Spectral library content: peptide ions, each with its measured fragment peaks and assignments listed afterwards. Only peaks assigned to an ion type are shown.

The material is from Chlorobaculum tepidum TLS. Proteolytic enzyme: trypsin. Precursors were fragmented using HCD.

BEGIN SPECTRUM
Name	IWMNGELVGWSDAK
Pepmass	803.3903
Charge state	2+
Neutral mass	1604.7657
mz  RA  assignment
201.123  0.386  y2-17
215.139  0.197  int EL-28
218.150  0.507  y2
243.134  0.228  int EL
244.108  0.179  int GW
272.176  0.424  a2
300.171  0.644  b2
420.209  0.441  y4
606.287  0.274  y5
663.309  1.000  y6
762.378  0.437  y7
875.466  0.362  y8
1061.527  0.309  y10
1175.568  0.361  y11
1306.605  0.506  y12
END SPECTRUM
ID confidence: 99%